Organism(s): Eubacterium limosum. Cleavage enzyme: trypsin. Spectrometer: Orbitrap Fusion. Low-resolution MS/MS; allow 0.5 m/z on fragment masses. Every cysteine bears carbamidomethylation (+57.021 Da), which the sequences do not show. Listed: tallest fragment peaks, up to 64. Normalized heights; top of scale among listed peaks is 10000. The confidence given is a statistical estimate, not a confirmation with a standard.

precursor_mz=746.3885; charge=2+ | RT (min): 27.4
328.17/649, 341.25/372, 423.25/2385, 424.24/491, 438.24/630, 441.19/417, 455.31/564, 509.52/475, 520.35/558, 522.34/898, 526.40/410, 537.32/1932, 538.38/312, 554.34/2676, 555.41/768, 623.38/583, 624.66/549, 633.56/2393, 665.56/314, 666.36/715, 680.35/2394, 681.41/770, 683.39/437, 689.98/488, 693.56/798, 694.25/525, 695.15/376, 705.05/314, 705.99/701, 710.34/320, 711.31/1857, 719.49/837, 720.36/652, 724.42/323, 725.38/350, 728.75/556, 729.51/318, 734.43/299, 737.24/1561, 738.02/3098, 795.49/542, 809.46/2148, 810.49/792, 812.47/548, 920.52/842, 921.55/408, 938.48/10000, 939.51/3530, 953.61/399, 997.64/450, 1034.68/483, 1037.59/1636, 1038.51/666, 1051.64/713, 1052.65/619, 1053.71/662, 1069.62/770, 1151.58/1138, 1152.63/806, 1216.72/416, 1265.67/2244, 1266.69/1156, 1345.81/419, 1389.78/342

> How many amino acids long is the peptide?
13 residues in total.

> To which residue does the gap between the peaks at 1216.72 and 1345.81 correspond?
Gap of 129.09 observed, consistent with residue mass 129.04 for glutamate (E).

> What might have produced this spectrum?
LLNNVEEGTVFEK
Probability correct: 99%

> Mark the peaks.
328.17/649 n/a, 341.25/372 b3, 423.25/2385 y3, 424.24/491 y3 13C, 438.24/630 b4-NH3, 441.19/417 n/a, 455.31/564 b4, 509.52/475 n/a, 520.35/558 n/a, 522.34/898 y4, 526.40/410 a5, 537.32/1932 b5-NH3, 538.38/312 b5-NH3 13C, 554.34/2676 b5, 555.41/768 b5 13C, 623.38/583 y5, 624.66/549 n/a, 633.56/2393 y11 2+, 665.56/314 n/a, 666.36/715 b6-NH3, 680.35/2394 y6, 681.41/770 y6 13C, 683.39/437 b6, 689.98/488 y12 2+, 693.56/798 n/a, 694.25/525 n/a, 695.15/376 n/a, 705.05/314 n/a, 705.99/701 n/a, 710.34/320 n/a, 711.31/1857 n/a, 719.49/837 n/a, 720.36/652 n/a, 724.42/323 n/a, 725.38/350 n/a, 728.75/556 n/a, 729.51/318 n/a, 734.43/299 n/a, 737.24/1561 p-H2O 2+, 738.02/3098 n/a, 795.49/542 b7-NH3, 809.46/2148 y7, 810.49/792 y7 13C, 812.47/548 b7, 920.52/842 y8-H2O, 921.55/408 n/a, 938.48/10000 y8, 939.51/3530 y8 13C, 953.61/399 n/a, 997.64/450 n/a, 1034.68/483 n/a, 1037.59/1636 y9, 1038.51/666 y9 13C, 1051.64/713 b10-H2O, 1052.65/619 n/a, 1053.71/662 n/a, 1069.62/770 b10, 1151.58/1138 y10, 1152.63/806 y10 13C, 1216.72/416 b11, 1265.67/2244 y11, 1266.69/1156 y11 13C, 1345.81/419 b12, 1389.78/342 n/a

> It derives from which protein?
Rubrerythrin family protein (B2M23_07400, A0AAC9QTN9), residues 126 to 138.

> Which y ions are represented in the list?
y3, y4, y5, y6, y7, y8, y9, y10, y11 and y12.

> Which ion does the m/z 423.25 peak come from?
The ion y3 accounts for m/z 423.25: the last 3 residues (FEK), charge 1+.

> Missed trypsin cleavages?
Zero missed sites.